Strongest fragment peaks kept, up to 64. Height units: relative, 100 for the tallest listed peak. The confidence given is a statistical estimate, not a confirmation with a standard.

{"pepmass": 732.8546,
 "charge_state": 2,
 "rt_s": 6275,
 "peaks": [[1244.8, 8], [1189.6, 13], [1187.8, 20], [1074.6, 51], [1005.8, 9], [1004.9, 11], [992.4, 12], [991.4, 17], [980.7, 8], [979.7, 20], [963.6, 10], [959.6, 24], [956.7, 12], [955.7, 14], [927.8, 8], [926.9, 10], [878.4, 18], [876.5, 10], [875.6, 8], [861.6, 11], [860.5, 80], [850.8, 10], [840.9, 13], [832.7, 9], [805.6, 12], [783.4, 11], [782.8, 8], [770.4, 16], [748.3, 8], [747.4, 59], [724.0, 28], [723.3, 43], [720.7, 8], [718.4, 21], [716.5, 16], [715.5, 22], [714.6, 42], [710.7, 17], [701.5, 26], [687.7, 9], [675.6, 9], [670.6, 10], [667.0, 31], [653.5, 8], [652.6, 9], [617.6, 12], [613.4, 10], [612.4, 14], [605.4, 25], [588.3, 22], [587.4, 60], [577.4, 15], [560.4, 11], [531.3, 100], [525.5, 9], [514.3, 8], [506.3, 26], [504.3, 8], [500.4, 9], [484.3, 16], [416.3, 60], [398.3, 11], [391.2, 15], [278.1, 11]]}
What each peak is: 278.1 -> b2; 391.2 -> y3 or b3; 506.3 -> b4; 577.4 -> a5; 587.4 -> y5; 588.3 -> y5 iso1; 605.4 -> b5; 718.4 -> b6; 724.0 -> prec-H2O^2+; 747.4 -> y6; 748.3 -> y6 iso1; 860.5 -> y7; 861.6 -> y7 iso1; 878.4 -> b7; 959.6 -> y8; 1074.6 -> y9; 1187.8 -> y10; 1189.6 -> b10; 1244.8 -> y11
Match: [Carbamidomethyl]-YGLDVLC[Carbamidomethyl]PVDEK, 65%
Precursor neutral mass: 1463.695 Da

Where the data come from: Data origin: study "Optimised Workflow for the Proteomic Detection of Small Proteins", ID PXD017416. The specimen is from Bacillus subtilis subsp. subtilis str. 168. Sample details: strain: 168 trp+; material: cells; extract: trypsin digest; method: LTQ Orbitrap Elite, CID. The protein sample was treated with trypsin for digestion. MS2 fragmentation method: CID. Expect fragment mass errors of up to 0.5 m/z.